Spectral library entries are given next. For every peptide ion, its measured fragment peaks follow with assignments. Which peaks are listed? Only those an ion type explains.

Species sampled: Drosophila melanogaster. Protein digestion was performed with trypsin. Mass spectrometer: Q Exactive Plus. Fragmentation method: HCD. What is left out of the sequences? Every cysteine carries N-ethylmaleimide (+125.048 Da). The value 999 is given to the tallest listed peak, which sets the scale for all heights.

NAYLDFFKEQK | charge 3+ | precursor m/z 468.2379
120.081  607 (imm(F)); 129.103  422 (y1-H2O); 130.086  150 (y1-NH3); 136.076  999 (imm(Y)); 147.113  243 (y1)
158.093  652 (a2); 169.061  106 (b2-NH3); 186.088  258 (b2); 201.123  74 (internal-LD-CO); 207.113  174 (internal-AY-CO)
229.118  138 (internal-LD); 235.108  209 (internal-AY); 249.160  475 (internal-YL-CO); 257.161  66 (y2-H2O); 258.145  118 (y2-NH3)
275.171  106 (y2); 276.171  86 (internal-FK); 277.155  111 (internal-YL); 340.191  71 (y5++); 349.151  69 (b3)
386.203  95 (y3-H2O); 392.182  96 (internal-YLD); 404.214  80 (y3); 406.544  59 (y9+++); 413.727  396 (y6++)
471.240  389 (y7++); 527.782  859 (y8++); 532.310  192 (y4); 609.314  236 (y9++); 644.832  90 (y10++)
679.378  197 (y5); 826.447  242 (y6); 941.474  483 (y7); 1054.555  122 (y8)
Match confidence: 0.99

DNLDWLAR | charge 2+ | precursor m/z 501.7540
86.097  724 (imm(L/I)); 87.056  55 (imm(N)); 88.040  356 (a1); 159.092  155 (imm(W)); 175.119  241 (y1)
200.139  55 (internal-NL-CO); 201.123  61 (internal-LD-CO); 202.082  129 (a2); 212.067  191 (b2-H2O); 213.051  220 (b2-NH3)
228.135  40 (internal-NL); 229.119  45 (internal-LD); 229.129  49 (y2-NH3); 230.077  999 (b2); 246.156  279 (y2)
302.114  41 (internal-DW); 326.135  72 (b3-NH3); 343.162  49 (b3); 359.240  308 (y3); 441.162  73 (b4-NH3)
545.320  729 (y4); 660.347  796 (y5); 773.430  375 (y6)
Match confidence: 0.99

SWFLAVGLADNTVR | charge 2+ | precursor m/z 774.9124
120.081  405 (imm(F)); 158.092  55 (y1-NH3); 159.092  50 (imm(W)); 175.119  167 (y1); 201.124  38 (internal-TV)
233.165  71 (internal-FL-CO); 246.124  181 (a2); 261.160  92 (internal-FL); 274.119  529 (b2); 332.197  76 (internal-FLA)
334.156  43 (internal-WF); 403.176  44 (b3-H2O); 421.187  332 (b3); 489.278  158 (y4); 516.262  103 (b4-H2O)
534.271  105 (b4); 577.314  50 (a5); 587.299  134 (b5-H2O); 604.304  132 (y5); 605.308  159 (b5)
675.343  254 (y6); 761.396  41 (b7); 788.427  172 (y7); 845.448  999 (y8); 944.517  528 (y9)
1015.553  527 (y10); 1128.637  266 (y11); 1275.708  148 (y12)
Match confidence: 0.99

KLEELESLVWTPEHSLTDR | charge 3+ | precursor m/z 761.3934
159.092  369 (imm(W)); 175.119  133 (y1); 187.144  92 (internal-LT-CO); 197.129  126 (internal-LT-H2O); 215.139  67 (internal-LT)
242.187  42 (b2); 243.134  39 (internal-LE); 288.135  46 (internal-WT); 330.165  129 (internal-LES); 364.688  141 (y6++)
371.229  38 (b3); 372.176  47 (internal-LEE); 477.736  474 (y8++); 504.276  49 (y4); 528.259  178 (y9++)
591.310  143 (y5); 613.354  50 (b5); 614.338  43 (b10++); 621.299  83 (y10++); 670.833  56 (y11++)
728.369  150 (y6); 742.400  44 (b6); 755.390  157 (precursor-H2O+++); 811.422  56 (b7-H2O); 829.427  80 (b7)
835.414  38 (y14++); 857.406  50 (y7); 942.515  263 (b8); 954.464  999 (y8); 1011.996  38 (y17-H2O++)
1020.997  102 (y17++); 1041.582  410 (b9); 1055.511  262 (y9); 1077.538  50 (y18++); 1227.663  64 (b10)
1241.590  281 (y10); 1310.692  44 (b11-H2O); 1328.712  107 (b11); 1340.664  56 (y11)
Match confidence: 0.99

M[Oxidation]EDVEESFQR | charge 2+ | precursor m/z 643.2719
102.055  103 (imm(E)); 120.081  86 (imm(F)); 175.119  357 (y1); 213.087  95 (b2-CH4SO); 249.090  413 (a2)
259.075  219 (b2-H2O); 277.085  558 (b2); 303.177  126 (y2); 328.114  159 (b3-CH4SO); 374.102  101 (b3-H2O)
392.112  615 (b3); 450.246  114 (y3); 463.186  209 (a4); 491.179  214 (b4); 537.279  441 (y4)
611.273  602 (precursor-CH4SO++); 634.760  97 (precursor-NH3++); 666.321  599 (y5); 777.353  112 (y6-H2O); 795.363  999 (y6)
894.431  506 (y7); 991.448  67 (y8-H2O); 992.436  50 (y8-NH3); 1009.458  980 (y8); 1120.490  75 (y9-H2O)
1138.501  135 (y9)
Match confidence: 0.99